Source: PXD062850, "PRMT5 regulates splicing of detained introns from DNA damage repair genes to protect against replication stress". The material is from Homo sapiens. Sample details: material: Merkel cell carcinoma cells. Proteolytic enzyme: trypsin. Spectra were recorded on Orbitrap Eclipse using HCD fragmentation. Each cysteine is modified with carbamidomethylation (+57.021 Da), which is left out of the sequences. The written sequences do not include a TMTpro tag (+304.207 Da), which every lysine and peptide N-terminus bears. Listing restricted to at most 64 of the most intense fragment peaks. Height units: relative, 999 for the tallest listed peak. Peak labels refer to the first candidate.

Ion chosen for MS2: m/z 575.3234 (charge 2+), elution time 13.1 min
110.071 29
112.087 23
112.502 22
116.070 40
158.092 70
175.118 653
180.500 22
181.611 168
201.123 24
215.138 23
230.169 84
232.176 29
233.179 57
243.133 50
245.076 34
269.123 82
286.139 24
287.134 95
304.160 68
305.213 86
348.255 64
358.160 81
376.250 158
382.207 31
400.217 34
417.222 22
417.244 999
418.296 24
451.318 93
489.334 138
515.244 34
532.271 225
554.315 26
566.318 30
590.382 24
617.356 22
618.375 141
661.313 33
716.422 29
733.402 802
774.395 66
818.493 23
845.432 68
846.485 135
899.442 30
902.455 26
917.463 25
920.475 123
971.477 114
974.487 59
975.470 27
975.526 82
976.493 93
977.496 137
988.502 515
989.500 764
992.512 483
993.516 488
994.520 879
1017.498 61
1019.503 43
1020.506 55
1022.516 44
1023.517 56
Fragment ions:
ion	m/z
R-NH3 immonium	112.087
y1-NH3	158.092
y1	175.118
internal LE-CO	215.138
internal LE	243.133
internal ED	245.076
y2-NH3	287.134
y2	304.160
cleaved tag	305.213
a1	348.255
internal LED	358.160
b1	376.250
y3-NH3	400.217
y3	417.244
b2	489.334
y4-NH3	515.244
y4	532.271
p-H2O++	566.318
a3	590.382
b3	618.375
y5	661.313
b4	733.402
y6	774.395
a5	818.493
b5	846.485
b6	975.526
Candidate: ALEDLER (prob. 75%) / ALEDIER (prob. 25%)